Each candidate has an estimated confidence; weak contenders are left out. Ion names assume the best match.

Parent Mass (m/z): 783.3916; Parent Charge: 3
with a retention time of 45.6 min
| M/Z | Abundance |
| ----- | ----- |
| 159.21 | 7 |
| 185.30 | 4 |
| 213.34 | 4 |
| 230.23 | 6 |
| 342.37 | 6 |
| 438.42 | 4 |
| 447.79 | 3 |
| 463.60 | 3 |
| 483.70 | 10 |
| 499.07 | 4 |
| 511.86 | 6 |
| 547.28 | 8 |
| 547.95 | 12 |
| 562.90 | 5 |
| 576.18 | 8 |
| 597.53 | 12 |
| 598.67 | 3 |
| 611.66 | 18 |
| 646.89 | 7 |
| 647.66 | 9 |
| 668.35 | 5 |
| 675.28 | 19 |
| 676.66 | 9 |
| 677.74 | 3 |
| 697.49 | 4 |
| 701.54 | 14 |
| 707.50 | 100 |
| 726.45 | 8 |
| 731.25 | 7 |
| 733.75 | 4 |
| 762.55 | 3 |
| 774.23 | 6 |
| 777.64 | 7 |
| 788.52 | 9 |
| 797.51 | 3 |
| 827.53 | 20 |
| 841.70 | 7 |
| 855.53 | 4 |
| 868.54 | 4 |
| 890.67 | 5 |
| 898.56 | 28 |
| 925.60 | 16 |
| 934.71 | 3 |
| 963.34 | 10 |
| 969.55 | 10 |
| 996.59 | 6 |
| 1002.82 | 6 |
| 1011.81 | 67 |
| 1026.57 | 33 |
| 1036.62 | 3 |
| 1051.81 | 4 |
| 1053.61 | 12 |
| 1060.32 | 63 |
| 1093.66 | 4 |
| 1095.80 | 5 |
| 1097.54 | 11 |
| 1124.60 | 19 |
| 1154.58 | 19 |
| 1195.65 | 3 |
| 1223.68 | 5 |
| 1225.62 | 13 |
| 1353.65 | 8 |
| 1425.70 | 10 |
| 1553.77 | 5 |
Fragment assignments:
  726.45 y5+
  827.53 y6+
  898.56 y7+
  969.55 y8+
  1026.57 y9+
  1097.54 y10+
  1154.58 y11+
  1225.62 y12+
  1425.70 y14+
  1553.77 y15+
  841.70 y16++
  934.71 y18++
  963.34 y19++
  1011.81 y20++
  1060.32 y21++
  707.50 y21+++
  1095.80 y22++
  159.21 b2+
  230.23 b3+
  676.66 b22+++
  925.60 y18-H2O++
  597.53 y4+ or b13++
First choice: SAAPPGADKKAEAGAGAATEFQFR (0.99)
Mods: none
Chemical formula: C102H158N30O34
Calculated monoisotopic mass: 2347.1557 Da
Intensity explained: 62%
Cleavages seen: 17 of 23
Protein: Small ribosomal subunit protein eS10 (RPS10, A0A6J0TT25)
Position in protein: 130-153
Residues the ladder does not order: S1-A2, A7-D8, A11-E12, E20-Q22, F23-R24

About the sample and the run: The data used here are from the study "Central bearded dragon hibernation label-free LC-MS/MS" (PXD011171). Organism(s): Pogona vitticeps. The protease used was trypsin. Instrument = Orbitrap Fusion Lumos. The fragment scans are low resolution (about ±0.5 m/z).